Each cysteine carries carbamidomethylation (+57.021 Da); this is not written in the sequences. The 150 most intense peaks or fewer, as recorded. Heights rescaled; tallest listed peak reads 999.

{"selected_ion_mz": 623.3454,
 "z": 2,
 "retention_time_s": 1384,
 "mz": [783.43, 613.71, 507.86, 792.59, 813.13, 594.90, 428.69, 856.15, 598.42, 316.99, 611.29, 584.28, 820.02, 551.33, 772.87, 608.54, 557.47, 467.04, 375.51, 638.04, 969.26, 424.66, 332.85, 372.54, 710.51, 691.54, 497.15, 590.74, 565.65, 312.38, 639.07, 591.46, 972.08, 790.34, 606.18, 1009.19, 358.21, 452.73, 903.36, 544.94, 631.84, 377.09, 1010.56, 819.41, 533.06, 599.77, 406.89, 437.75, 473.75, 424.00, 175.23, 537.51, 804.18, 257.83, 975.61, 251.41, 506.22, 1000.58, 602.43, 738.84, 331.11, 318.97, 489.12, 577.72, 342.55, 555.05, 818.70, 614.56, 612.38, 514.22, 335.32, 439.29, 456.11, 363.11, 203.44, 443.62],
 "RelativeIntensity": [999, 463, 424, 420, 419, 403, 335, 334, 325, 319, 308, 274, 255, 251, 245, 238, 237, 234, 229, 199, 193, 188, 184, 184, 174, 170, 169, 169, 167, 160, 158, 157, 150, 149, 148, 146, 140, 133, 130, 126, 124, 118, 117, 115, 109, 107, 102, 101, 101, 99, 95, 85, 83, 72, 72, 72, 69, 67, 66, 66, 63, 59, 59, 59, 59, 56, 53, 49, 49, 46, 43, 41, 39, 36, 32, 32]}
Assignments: y1 = 175.23, b5 = 456.11, y5 = 489.12, y7 = 691.54, y8 = 790.34, y9 = 903.36, b11 = 1000.58
First choice: VGEGIVTTVGSAR (prob. 99%)
Molecular formula: C52H92N16O19; Theoretical neutral mass: 1244.6725 Da; Share of listed intensity explained: 6%; Bond coverage: 6 of 12; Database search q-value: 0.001; From protein: Flotillin-like protein FloA (floA, A0A2T5IAC3); Precursor neutral mass: 1244.676 Da

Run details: The sample comes from Trichococcus patagoniensis. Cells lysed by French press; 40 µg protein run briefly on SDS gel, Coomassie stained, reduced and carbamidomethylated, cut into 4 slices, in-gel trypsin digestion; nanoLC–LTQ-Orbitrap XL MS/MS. The sample: strain: DSM 18806T; material: cells; treatment: growth at 30 °C; extract: French press lysate, in-gel tryptic digest; fraction: gel slice c. Digestion enzyme: trypsin. Precursors were fragmented using CID. The fragment scans are low resolution (about ±0.5 m/z).